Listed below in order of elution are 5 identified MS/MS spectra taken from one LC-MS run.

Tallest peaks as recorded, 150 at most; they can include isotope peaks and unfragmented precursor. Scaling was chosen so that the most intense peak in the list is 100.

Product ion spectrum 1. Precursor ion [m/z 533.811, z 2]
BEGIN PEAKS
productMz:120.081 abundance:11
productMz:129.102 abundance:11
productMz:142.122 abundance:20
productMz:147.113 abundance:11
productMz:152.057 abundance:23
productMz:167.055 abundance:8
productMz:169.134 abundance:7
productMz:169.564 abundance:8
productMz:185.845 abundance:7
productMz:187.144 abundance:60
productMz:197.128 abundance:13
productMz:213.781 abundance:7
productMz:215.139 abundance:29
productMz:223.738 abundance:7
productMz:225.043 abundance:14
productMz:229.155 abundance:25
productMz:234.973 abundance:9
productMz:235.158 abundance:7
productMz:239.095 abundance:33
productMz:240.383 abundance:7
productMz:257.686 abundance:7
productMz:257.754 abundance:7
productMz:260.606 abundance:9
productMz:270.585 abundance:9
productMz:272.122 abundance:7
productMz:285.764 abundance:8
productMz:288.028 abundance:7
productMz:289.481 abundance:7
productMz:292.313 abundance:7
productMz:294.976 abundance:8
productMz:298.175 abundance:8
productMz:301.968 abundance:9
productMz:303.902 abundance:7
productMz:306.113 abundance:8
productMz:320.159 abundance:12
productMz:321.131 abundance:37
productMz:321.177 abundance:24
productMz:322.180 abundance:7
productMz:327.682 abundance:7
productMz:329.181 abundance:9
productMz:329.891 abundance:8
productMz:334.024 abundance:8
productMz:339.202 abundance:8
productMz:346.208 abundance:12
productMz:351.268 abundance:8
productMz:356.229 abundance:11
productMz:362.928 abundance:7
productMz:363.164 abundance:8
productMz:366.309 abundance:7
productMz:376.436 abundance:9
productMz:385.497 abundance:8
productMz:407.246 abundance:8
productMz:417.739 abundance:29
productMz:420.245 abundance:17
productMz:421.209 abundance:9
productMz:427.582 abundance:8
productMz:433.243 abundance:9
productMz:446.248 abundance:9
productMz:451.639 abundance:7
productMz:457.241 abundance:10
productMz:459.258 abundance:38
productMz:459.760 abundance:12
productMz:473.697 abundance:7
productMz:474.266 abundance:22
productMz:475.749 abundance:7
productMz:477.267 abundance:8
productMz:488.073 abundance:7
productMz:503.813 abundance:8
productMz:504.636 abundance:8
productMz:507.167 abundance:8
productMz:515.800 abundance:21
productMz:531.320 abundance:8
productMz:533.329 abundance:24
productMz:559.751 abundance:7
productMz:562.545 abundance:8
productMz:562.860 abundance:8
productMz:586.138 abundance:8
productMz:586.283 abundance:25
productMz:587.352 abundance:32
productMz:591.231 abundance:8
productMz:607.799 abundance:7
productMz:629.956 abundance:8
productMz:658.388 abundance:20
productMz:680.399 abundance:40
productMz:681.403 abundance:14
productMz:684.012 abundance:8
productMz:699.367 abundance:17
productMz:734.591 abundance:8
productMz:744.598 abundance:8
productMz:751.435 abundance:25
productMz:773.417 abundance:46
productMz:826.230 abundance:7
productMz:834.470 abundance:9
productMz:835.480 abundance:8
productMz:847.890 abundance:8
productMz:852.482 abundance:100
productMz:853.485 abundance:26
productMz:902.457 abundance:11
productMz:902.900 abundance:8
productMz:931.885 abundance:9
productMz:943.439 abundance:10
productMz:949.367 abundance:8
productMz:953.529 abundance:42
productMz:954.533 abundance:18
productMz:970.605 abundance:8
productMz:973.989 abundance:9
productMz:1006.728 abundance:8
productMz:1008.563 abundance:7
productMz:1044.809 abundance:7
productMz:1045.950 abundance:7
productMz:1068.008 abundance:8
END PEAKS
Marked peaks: y1 147.113, y3 321.177, y4 420.245, y6 680.399, y7 751.435, y8 852.482, y9 953.529, y9++ 477.267, b2 215.139, y1-H2O 129.102, y8-H2O 834.470, y8-H2O++ 417.739, b2-H2O 197.128, b3-H2O 298.175, a2 187.144, int TAF 320.159, int TTAF 421.209, int TAFL 433.243, imm F 120.081, y3 isotope 322.180, y6 isotope 681.403, y8-H2O isotope 835.480, y8 isotope 853.485, y9 isotope 954.533
Top hit: ITTAFLVSSK, 99%
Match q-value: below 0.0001

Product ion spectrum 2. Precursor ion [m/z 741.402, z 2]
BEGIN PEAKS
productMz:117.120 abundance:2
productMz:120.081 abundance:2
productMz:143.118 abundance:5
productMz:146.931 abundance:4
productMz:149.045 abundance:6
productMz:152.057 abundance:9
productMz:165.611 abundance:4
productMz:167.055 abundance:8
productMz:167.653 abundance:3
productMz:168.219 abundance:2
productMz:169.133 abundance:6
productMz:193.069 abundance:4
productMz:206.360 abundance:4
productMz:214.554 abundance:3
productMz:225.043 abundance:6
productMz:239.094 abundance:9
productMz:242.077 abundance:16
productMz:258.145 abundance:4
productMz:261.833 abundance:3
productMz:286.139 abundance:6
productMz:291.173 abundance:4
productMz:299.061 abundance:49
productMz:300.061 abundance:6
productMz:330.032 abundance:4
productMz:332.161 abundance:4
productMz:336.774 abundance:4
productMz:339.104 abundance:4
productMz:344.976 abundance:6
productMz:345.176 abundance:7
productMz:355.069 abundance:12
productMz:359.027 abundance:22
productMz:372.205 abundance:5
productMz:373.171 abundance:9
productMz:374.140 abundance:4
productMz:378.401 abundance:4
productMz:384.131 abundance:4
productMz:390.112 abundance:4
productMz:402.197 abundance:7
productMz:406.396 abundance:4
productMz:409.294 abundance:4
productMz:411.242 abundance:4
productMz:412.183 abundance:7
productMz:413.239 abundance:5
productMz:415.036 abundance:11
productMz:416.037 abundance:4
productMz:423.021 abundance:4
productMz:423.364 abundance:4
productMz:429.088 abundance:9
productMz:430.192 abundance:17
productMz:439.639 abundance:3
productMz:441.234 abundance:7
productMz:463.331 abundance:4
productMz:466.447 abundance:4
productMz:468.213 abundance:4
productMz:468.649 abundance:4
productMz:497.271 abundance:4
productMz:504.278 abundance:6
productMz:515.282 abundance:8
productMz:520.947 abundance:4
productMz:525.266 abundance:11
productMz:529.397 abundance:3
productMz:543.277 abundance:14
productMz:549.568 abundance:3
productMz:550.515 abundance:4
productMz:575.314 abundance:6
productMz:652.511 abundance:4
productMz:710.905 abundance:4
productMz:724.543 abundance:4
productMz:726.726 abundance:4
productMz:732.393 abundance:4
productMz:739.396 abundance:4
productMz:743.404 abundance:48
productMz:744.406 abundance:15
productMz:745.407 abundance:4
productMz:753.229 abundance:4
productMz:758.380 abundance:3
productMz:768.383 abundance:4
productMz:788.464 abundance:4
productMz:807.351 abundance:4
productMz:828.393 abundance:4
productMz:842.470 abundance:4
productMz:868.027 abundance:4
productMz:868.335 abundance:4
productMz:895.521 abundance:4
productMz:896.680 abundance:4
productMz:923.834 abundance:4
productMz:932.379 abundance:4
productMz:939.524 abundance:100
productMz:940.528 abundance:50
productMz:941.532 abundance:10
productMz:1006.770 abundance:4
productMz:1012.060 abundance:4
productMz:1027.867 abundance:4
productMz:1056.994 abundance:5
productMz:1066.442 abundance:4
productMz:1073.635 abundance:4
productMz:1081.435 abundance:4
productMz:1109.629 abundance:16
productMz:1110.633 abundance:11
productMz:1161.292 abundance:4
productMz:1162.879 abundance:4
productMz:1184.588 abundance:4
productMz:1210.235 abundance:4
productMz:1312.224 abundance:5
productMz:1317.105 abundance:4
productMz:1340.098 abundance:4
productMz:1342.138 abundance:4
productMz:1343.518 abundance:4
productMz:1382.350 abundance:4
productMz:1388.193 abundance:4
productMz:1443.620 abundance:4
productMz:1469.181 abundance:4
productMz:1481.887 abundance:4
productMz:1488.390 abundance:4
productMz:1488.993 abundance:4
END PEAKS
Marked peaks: y5 504.278, y6 575.314, y8 743.404, y8++ 372.205, y9 842.470, y10 939.524, y12 1109.629, b4 373.171, b5 430.192, b6 543.277, b8 739.396, b3-H2O 242.077, b5-H2O 412.183, b6-H2O 525.266, a4 345.176, a5 402.197, a6 515.282, precursor-H2O++ 732.393, int SGI 258.145, y8 isotope 744.406, y8 2nd isotope 745.407, y10 isotope 940.528, y10 2nd isotope 941.532, y12 isotope 1110.633
Top hit: DSGIGLPVPAAGTQAK, 90%
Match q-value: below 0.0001

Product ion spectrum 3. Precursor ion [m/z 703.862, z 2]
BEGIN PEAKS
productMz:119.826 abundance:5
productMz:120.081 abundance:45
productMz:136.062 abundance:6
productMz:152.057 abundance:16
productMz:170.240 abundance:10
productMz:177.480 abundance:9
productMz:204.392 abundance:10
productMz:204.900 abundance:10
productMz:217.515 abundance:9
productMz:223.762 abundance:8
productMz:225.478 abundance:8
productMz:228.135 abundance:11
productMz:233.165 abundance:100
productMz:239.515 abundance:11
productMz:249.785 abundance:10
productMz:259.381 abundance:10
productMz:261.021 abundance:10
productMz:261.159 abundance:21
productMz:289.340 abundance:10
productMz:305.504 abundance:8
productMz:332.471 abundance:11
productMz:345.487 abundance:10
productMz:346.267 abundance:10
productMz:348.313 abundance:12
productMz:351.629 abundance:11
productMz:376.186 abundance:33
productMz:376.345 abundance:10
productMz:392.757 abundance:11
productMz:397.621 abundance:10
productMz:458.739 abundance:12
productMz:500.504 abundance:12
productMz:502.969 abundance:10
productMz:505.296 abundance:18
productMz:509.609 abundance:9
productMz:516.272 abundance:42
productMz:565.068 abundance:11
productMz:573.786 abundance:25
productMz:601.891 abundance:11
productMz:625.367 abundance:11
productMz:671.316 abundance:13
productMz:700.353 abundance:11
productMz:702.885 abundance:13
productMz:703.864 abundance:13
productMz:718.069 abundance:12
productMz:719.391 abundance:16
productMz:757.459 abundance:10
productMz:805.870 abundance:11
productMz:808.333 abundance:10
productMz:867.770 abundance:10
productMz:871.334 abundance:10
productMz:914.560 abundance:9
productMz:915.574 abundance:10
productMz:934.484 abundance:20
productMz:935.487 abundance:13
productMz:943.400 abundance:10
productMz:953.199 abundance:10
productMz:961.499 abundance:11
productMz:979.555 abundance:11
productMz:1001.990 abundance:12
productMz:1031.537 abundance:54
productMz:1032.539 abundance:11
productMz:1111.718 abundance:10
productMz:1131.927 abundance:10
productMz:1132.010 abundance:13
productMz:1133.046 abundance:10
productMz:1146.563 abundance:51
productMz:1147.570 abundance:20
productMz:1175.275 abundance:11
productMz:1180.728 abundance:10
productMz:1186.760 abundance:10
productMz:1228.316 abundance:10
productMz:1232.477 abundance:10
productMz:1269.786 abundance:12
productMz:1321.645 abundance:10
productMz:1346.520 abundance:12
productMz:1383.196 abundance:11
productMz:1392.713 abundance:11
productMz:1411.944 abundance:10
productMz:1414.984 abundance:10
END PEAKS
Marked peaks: y5 505.296, y7 719.391, y9 934.484, y10 1031.537, y10++ 516.272, y11 1146.563, y11++ 573.786, b2 261.159, b3 376.186, y9-H2O++ 458.739, a2 233.165, precursor++ 703.864, imm F 120.081, y9 isotope 935.487, y10 isotope 1032.539, y11 isotope 1147.570
Top hit: FIDPTNDVTGLSK, 90%
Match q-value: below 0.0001

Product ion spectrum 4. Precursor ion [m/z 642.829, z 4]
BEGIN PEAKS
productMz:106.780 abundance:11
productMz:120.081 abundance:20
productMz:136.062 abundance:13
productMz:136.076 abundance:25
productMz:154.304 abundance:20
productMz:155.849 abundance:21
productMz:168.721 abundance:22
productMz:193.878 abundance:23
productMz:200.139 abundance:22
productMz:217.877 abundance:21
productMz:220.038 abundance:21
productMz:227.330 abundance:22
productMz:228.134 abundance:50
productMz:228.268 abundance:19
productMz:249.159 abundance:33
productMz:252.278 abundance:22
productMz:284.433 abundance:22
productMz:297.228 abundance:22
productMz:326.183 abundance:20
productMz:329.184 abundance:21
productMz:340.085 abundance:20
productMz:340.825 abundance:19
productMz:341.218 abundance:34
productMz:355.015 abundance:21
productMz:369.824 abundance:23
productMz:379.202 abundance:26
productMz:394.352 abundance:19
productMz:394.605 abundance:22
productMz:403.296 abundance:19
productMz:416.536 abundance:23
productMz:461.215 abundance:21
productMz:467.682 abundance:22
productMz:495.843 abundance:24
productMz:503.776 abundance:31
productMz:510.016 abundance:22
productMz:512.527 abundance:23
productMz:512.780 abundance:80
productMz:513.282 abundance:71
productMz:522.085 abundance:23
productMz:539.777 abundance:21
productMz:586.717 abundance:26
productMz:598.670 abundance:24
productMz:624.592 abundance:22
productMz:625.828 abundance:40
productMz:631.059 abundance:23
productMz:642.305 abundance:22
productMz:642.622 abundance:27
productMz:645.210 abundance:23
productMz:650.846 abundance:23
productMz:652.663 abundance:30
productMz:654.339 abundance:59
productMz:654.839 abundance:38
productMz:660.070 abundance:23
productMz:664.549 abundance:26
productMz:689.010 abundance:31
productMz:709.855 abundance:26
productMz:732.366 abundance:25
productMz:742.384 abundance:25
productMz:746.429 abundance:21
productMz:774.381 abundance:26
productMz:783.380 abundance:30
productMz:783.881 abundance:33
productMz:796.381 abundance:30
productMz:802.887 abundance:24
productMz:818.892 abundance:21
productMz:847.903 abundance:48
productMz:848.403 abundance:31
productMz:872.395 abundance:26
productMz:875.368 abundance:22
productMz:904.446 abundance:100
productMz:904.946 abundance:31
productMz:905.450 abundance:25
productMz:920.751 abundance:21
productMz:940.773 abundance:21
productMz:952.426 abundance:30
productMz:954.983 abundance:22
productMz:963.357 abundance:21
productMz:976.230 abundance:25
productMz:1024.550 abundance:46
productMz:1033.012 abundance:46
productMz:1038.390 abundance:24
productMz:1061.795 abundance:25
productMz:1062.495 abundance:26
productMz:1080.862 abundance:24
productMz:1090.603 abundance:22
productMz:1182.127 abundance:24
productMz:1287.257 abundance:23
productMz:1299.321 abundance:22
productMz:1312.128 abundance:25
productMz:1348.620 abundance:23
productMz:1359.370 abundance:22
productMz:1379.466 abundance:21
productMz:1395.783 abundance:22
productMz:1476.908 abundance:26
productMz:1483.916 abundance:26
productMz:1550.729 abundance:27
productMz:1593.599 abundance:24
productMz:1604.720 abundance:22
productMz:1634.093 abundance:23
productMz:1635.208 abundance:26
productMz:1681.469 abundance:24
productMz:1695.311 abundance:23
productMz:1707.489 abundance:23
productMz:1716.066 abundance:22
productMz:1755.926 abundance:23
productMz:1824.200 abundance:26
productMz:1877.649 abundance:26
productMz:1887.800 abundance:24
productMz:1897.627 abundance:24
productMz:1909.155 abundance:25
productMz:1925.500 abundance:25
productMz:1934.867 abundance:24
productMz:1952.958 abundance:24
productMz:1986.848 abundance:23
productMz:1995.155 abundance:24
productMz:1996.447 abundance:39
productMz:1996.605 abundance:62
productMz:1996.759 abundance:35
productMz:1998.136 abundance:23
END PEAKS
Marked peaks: y6 742.384, y9 1024.550, y9++ 512.780, y11++ 625.828, y12++ 654.339, y14++ 783.380, y15++ 847.903, y16++ 904.446, y19++ 1033.012, y19+++ 689.010, b3 228.134, b4 341.218, y9-H2O++ 503.776, y13-H2O++ 709.855, y14-H2O++ 774.381, a3 200.139, imm Y 136.076, y9++ isotope 513.282, y12++ isotope 654.839, y14++ isotope 783.881, y15++ isotope 848.403, y16++ isotope 904.946, y16++ 2nd isotope 905.450
Top hit: GGILYGTVLEEEGPEPGKTETHVR, 90%
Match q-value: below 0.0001

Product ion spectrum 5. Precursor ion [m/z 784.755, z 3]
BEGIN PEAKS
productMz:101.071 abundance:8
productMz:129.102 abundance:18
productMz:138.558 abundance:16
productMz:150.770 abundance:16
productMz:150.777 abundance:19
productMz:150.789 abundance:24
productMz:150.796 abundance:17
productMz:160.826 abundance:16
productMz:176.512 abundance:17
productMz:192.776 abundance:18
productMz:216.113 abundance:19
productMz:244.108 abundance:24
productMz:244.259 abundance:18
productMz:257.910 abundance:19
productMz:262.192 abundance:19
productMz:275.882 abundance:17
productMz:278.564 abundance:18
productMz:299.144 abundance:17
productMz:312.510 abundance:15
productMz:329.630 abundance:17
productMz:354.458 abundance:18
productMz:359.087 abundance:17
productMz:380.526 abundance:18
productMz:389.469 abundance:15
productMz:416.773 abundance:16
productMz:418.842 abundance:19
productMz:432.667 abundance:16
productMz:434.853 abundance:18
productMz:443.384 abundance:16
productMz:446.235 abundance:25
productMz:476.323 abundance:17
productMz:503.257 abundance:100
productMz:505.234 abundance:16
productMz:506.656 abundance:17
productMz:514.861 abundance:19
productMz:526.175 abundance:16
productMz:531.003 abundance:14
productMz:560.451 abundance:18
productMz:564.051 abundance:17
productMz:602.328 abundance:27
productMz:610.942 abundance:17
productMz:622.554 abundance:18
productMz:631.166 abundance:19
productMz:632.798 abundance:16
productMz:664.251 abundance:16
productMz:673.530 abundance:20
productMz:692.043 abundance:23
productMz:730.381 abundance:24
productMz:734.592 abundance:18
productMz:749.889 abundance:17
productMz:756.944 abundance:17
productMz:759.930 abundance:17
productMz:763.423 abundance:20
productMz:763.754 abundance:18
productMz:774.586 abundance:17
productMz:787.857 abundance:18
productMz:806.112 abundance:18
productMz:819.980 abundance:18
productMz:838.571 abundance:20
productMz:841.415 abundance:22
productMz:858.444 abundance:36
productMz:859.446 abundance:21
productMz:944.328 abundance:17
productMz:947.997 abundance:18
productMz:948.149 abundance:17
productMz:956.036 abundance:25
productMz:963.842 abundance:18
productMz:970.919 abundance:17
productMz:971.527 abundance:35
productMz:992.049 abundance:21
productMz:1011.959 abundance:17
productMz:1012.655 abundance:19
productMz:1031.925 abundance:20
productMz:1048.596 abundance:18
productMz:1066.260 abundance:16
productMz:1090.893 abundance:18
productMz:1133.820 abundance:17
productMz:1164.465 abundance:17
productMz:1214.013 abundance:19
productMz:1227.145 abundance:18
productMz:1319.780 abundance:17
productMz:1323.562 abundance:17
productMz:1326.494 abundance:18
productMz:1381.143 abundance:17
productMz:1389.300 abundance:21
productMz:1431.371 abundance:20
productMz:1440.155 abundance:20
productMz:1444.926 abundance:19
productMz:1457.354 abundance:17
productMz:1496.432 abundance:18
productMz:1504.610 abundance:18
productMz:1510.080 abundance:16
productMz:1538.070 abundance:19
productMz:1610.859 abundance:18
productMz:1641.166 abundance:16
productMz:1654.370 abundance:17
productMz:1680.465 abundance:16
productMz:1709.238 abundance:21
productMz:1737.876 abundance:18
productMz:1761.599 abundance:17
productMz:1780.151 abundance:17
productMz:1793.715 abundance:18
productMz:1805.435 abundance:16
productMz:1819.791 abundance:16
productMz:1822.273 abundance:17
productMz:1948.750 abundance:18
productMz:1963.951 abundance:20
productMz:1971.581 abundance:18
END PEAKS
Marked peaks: y4 446.235, y5 503.257, y6 602.328, y7 730.381, y8 858.444, y9 971.527, b2 244.108, b10 1048.596, y1-H2O 129.102, y8-NH3 841.415, y15-NH3 1610.859, a2 216.113, precursor-CH4SO+++ 763.423, imm Q 101.071, precursor-CH4SO+++ isotope 763.754, y8 isotope 859.446
Top hit: GWQAGKPLPLSM[+15.9949]VIQQVGGQNK, 90%
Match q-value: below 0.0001

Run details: Organism(s): Chlamydomonas reinhardtii. Sample conditions: material: soluble secretome of mating gametes; extract: SDS-PAGE gel slice, tryptic digest. Enzyme: trypsin. Instrument for these spectra: Orbitrap Fusion.